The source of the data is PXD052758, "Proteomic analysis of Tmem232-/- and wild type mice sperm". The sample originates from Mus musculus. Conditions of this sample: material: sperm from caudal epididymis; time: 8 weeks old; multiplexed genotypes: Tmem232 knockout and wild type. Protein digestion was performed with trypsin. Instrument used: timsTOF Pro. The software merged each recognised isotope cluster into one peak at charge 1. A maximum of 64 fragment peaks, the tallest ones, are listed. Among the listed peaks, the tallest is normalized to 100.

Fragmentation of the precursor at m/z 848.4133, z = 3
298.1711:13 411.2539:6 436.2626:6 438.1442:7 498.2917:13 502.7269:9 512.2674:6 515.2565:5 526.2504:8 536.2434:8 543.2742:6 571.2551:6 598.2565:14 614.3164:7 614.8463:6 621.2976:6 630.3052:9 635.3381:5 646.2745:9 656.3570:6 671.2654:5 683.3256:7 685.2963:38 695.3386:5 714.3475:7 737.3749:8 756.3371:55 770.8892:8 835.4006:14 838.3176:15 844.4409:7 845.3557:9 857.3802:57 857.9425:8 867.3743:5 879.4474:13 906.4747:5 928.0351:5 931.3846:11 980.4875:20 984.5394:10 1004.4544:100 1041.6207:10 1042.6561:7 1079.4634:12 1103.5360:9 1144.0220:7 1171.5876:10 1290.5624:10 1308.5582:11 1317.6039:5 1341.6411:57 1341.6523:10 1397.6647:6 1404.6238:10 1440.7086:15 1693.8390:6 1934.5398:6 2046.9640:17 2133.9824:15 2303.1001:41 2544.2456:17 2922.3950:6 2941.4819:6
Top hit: [+26.0157]-TLGISPFHEFADVVFTANDSGHR [85%]
Calculated monoisotopic mass: 2542.2241 Da; Precursor error: -2.4 ppm; Share of listed intensity explained: 44%; Bond coverage: 12 of 22; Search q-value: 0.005; From protein: Transthyretin (Ttr, P07309); Protein positions: 101-123; Protein's organism: Mus musculus; Observed mass: 2542.218 Da
Interpreted peaks:
298.1711 13 b_3+
411.2539 6 b_4+
436.2626 6 ?
438.1442 7 ?
498.2917 13 b_5+
502.7269 9 y_9++
512.2674 6 ?
515.2565 5 ?
526.2504 8 ?
536.2434 8 ?
543.2742 6 ?
571.2551 6 y_5+
598.2565 14 ?
614.3164 7 ?
614.8463 6 ?
621.2976 6 ?
630.3052 9 ?
635.3381 5 ?
646.2745 9 ?
656.3570 6 ?
671.2654 5 ?
683.3256 7 ?
685.2963 38 y_6+
695.3386 5 ?
714.3475 7 ?
737.3749 8 ?
756.3371 55 y_7+
770.8892 8 ?
835.4006 14 ?
838.3176 15 ?
844.4409 7 ?
845.3557 9 ?
857.3802 57 y_8+
857.9425 8 ?
867.3743 5 ?
879.4474 13 ?
906.4747 5 ?
928.0351 5 ?
931.3846 11 ?
980.4875 20 ?
984.5394 10 ?
1004.4544 100 y_9+
1041.6207 10 ?
1042.6561 7 ?
1079.4634 12 ?
1103.5360 9 y_10+
1144.0220 7 ?
1171.5876 10 ?
1290.5624 10 ?
1308.5582 11 ?
1317.6039 5 y_12+
1341.6411 57 ?
1341.6523 10 b_12+
1397.6647 6 ?
1404.6238 10 ?
1440.7086 15 b_13+
1693.8390 6 ?
1934.5398 6 ?
2046.9640 17 ?
2133.9824 15 ?
2303.1001 41 y_21+
2544.2456 17 ?
2922.3950 6 ?
2941.4819 6 ?